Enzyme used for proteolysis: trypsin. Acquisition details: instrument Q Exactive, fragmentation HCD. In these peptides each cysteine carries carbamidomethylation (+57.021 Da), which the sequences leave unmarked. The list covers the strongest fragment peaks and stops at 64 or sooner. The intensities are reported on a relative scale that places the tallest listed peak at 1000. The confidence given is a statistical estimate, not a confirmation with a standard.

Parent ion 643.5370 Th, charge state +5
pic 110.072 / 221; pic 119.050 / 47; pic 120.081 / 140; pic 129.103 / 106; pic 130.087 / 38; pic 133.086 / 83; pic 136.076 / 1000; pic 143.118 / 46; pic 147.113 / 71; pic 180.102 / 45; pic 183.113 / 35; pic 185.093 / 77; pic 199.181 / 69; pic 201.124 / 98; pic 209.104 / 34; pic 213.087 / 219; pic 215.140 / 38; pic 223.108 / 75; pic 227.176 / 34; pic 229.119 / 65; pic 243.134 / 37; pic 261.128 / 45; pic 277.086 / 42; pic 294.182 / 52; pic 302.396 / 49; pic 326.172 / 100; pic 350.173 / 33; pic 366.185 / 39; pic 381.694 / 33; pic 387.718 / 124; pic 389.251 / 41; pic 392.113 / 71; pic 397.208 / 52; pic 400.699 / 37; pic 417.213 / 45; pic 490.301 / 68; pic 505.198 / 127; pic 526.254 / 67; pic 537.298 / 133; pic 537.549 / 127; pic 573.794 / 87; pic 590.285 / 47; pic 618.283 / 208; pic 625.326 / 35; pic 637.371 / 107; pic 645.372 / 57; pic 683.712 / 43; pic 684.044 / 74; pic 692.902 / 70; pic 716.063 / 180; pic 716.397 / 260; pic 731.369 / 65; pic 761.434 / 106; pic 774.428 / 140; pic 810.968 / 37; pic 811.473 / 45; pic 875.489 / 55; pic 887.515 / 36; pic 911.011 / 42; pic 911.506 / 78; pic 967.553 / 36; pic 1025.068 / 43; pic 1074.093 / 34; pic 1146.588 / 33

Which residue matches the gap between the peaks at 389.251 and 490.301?
The spacing of 101.050 matches threonine (T), whose residue mass is 101.048.

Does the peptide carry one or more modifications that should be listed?
Yes, report oxidation on M2 and a diglycine remnant of ubiquitin on K26.

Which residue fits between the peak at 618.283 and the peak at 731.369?
The spacing comes out at 113.086. That corresponds to leucine or isoleucine (L/I), residue mass 113.084.

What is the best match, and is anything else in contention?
{"IM[Oxidation]EDLLSSYPDLAEVHALEALIHFTK[GG]K": "99%"}

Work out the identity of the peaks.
{"immonium Y": 136.08, "y18^3+i": 716.40, "immonium H": 110.07, "int. PD": 213.09, "b5": 618.28, "y18^3": 716.06, "immonium F": 120.08, "y5": 774.43, "b4": 505.20, "y5^2": 387.72, "y4": 637.37, "y12^2": 761.43, "y1-H2O": 129.10, "b3-CH4SO": 326.17, "int. LS": 201.12, "y15^2+i": 911.51, "int. PD-CO": 185.09, "y17^3+i": 684.04, "y1": 147.11, "int. M[Oxidation]ED": 392.11, "y11^2": 692.90, "int. LL-CO": 199.18, "y3": 490.30, "int. PDLAE": 526.25, "b6": 731.37, "int. DL": 229.12, "y16^3": 645.37, "y14^2": 875.49, "int. PDLA": 397.21, "a5": 590.29, "b2": 261.13, "y13^2+i": 811.47, "y17^3": 683.71, "y17^2": 1025.07, "int. M[Oxidation]E": 277.09, "y15^2": 911.01, "y2": 389.25, "y1-NH3": 130.09, "int. LE-CO": 215.14, "int. LE": 243.13, "y13^2": 810.97, "y6": 887.52, "y16^2": 967.55, "int. PDLAEV": 625.33, "int. LS-H2O": 183.11, "int. LL": 227.18, "int. HA": 209.10}

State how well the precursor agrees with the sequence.
Theoretical m/z 643.5358; mass error +1.8 ppm.

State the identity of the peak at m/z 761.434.
m/z 761.434: y12^2, the last 12 residues (HALEALIHFTKK), charge 2+.

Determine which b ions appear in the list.
b2, b4, b5 and b6.